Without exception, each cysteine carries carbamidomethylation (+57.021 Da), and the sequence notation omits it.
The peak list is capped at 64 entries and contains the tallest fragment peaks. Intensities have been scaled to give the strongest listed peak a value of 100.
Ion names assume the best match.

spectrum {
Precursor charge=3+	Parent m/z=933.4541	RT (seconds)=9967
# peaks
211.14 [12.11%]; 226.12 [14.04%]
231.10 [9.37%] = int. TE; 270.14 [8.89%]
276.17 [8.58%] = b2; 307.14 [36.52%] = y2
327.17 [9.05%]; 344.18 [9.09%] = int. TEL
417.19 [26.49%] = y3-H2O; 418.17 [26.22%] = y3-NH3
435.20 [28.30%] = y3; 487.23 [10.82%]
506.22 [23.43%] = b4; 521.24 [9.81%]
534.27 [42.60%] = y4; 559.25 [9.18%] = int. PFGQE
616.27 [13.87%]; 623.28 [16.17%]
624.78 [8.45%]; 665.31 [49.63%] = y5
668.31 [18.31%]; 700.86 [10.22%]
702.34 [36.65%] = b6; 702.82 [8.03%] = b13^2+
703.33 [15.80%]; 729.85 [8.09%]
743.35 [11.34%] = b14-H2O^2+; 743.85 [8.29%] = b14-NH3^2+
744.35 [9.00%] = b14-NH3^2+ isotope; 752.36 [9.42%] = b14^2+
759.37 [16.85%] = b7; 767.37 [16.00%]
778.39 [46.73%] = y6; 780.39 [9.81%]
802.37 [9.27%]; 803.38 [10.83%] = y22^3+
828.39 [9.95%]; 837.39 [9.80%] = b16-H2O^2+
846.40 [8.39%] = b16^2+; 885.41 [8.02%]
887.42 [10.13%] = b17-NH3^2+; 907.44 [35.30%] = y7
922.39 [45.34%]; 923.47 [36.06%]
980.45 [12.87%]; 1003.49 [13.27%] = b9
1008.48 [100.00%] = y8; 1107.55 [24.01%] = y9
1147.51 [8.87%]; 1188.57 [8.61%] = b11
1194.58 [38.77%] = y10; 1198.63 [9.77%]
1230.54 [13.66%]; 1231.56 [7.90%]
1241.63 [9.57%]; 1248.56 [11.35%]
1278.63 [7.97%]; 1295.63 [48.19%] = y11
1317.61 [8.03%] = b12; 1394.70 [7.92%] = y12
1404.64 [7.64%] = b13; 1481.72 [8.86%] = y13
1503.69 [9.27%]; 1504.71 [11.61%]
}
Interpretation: FKDDPVGPFGQESVTSVTELMVQCK
Posterior probability: 99%
Alternative assignments: none found
PTMs: only the fixed ones; Precursor mass error: +3.6 ppm; Intensity explained: 66%; Backbone bonds with an ion: 19 of 24; Protein: Mediator of RNA polymerase II transcription subunit 13 (MED13, Q9UHV7); Residues: 638-662; Species: Homo sapiens; Observed mass: 2797.340 Da; Order taken from the database: F1-K2, P5-V6, P8-F9, G10-Q11, C24-K25

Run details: Material from Homo sapiens was analysed. The digesting enzyme was trypsin. Fragmentation: HCD.